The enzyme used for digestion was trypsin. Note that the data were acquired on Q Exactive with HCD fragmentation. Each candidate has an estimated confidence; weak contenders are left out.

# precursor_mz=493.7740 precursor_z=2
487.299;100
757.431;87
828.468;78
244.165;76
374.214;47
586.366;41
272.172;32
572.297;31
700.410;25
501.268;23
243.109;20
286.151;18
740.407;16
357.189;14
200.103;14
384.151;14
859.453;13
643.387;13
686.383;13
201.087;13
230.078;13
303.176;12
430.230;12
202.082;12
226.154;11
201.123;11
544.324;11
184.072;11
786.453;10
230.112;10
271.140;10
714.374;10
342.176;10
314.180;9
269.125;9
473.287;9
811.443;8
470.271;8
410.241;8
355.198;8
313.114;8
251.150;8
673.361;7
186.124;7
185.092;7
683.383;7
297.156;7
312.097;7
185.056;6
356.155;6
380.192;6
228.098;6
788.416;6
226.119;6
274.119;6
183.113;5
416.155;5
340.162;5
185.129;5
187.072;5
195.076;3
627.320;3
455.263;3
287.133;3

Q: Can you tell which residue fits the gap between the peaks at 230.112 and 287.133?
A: The separation is 57.021, consistent with glycine (G) at residue mass 57.021.

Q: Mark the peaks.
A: y(2) 303.176 | y(3) 374.214 | y(4) 487.299 | y(5) 586.366 | y(6) 700.410 | y(7) 757.431 | y(8) 828.468 | b(3) 230.112 | b(4) 287.133 | y(2)-NH3 286.151 | y(3)-NH3 357.189 | y(4)-NH3 470.271 | y(6)-NH3 683.383 | y(7)-NH3 740.407 | y(8)-NH3 811.443 | b(4)-H2O 269.125 | b(5)-NH3 384.151 | int. LA 185.129 | int. AQ 200.103 | int. AGN 243.109 | int. GNV 271.140 | int. AGNV 342.176

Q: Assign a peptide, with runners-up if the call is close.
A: SAAGNVLAQR 0.99

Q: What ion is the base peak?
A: The ion observed at m/z 487.299 is y(4). It represents the last 4 residues (LAQR), charge 1+.

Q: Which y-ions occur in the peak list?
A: y2, y3, y4, y5, y6, y7 and y8.

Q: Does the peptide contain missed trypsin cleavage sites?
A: Zero missed sites.

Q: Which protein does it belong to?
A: Uncharacterized protein (LMXM_36_6010, E9AU36), residues 344 to 353.